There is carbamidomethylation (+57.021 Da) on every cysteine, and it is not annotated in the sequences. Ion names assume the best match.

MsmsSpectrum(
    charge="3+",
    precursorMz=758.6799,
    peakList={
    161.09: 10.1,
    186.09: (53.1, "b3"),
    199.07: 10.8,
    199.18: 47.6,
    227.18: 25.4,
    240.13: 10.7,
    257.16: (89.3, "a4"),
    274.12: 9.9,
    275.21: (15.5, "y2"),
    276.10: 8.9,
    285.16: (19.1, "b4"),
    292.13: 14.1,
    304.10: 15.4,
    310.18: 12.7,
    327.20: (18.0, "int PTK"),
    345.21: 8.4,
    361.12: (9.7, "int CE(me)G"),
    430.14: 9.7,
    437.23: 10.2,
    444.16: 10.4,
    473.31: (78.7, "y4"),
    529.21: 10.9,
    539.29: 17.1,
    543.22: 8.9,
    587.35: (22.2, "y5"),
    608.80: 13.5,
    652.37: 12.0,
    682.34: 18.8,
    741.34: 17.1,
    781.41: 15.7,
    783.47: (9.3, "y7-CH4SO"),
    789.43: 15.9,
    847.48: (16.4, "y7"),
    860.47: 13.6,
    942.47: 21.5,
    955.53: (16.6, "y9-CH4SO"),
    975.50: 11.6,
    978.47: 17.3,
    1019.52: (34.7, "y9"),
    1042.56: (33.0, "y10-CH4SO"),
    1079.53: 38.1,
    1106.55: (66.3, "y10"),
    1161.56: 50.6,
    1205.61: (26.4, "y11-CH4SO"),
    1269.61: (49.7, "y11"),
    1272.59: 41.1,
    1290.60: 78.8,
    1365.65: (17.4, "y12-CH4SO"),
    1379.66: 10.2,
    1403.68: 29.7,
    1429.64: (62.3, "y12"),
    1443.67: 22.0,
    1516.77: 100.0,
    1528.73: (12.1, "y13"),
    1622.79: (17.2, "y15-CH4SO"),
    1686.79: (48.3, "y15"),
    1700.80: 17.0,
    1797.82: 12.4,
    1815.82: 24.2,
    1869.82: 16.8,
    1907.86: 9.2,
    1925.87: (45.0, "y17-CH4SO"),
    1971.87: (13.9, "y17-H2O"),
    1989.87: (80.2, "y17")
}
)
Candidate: AGGVCE(me)GTVCYSGDM(ox)LNPTKK [85%]
Formula: C93H152N26O34S3; Theoretical neutral mass: 2273.0126 Da; Explained intensity: 50%; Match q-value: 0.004; Precursor neutral mass: 2273.018 Da; Order not fixed by the main ion series: A1-G3, C5-E6, G7-T8, G13-D14, M15-L16, P18-T19

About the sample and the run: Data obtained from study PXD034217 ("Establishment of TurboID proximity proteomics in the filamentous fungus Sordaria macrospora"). Sample from Sordaria macrospora. The sample: material: mycelium; medium: Sordaria Westergaard's medium with 50 nM biotin and 40 mg/L arginine; time: 4 days growth; treatment: biotin boost 10 µM, 30 min; extract: biotin affinity purification (Strep-Tactin). Cleavage enzyme: trypsin. The measurements were made on Q Exactive HF. Note that fragments of known charge are reported as if singly charged.